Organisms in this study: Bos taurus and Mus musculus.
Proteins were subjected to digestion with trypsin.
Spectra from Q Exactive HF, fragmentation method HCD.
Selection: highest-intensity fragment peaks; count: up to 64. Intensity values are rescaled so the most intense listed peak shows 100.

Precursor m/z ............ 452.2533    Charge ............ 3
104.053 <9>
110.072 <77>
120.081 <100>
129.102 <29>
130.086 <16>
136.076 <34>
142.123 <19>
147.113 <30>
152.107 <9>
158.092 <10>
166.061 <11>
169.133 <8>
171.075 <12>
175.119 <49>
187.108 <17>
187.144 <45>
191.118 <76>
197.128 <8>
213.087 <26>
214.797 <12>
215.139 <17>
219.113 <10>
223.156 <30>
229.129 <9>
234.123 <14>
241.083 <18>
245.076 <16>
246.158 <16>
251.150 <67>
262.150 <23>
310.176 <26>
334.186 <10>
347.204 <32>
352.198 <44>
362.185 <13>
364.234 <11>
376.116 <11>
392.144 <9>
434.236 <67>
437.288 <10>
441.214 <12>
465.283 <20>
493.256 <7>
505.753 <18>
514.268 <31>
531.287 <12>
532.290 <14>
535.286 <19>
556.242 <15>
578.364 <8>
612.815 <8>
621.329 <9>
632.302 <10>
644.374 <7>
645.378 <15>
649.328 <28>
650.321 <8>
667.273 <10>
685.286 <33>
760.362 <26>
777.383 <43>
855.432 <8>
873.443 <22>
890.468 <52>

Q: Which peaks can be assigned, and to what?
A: y1 +R 175.119, y2 +A 246.158, y3 +T 347.204, y4 +S 434.236, y5 +T 535.286, y6 +N 649.328, y7 +Q 777.383, y8 +L 890.468, y9²⁺ +H 514.268, y11²⁺ +TL 621.329, b2 +LT 215.139, b4 +LH 465.283, b5 +L 578.364, y1-NH3 158.092, y2-NH3 229.129, y6-NH3 632.302, y7-NH3 760.362, y8-NH3 873.443, y9-NH3²⁺ 505.753, y11-NH3²⁺ 612.815, b2-H2O 197.128, a2 187.144, a4 437.288, internal LH-CO 223.156, internal LH 251.150, internal TLH-H2O 334.186, internal TLH 352.198, internal LHL 364.234, internal HLQN 493.256, imm(H) 110.072

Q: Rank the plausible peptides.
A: LTLHLQNTSTAR
Estimated confidence: high, 99%
Competing matches: none

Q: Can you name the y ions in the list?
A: y1, y2, y3, y4, y5, y6, y7, y8, y9 and y11.